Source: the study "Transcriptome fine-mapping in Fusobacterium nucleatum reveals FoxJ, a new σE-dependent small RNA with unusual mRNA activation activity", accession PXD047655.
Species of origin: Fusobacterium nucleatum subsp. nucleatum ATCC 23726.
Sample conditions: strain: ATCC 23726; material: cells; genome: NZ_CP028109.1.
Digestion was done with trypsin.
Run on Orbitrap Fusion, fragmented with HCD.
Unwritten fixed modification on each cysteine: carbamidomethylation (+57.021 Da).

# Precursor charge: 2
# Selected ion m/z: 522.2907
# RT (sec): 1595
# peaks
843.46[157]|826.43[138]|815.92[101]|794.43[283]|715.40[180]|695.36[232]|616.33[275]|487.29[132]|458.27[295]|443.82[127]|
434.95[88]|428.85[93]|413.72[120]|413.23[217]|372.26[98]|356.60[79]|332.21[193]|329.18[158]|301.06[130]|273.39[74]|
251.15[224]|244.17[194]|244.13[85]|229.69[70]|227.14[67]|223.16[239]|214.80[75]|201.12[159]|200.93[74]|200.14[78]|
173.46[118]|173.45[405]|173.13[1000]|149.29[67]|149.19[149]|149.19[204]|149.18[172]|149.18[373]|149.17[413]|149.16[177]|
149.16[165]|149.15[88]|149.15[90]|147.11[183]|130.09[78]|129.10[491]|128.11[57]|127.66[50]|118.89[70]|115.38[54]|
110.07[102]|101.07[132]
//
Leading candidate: TVQVEDKPK
ID confidence: 99%
Formula: C45H78N12O16
Share of listed intensity explained: 42%
Backbone bonds with an ion: 7 of 8
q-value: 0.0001
Protein's organism: Fusobacterium nucleatum
Precursor neutral mass: 1042.567 Da
Order not fixed by the main ion series: T1-V2
Interpreted peaks:
immonium Q 101.07
y(1)-H2O 129.10
y(1)-NH3 130.09
y(1) 147.11
a(2) 173.13
b(2) 201.12
y(2)-NH3 227.14
y(2) 244.17
b(3) 329.18
y(3) 372.26
y(7)-H2O²⁺ 413.23
y(7)-NH3²⁺ 413.72
y(4) 487.29
y(5) 616.33
y(6) 715.40
y(7)-NH3 826.43
y(7) 843.46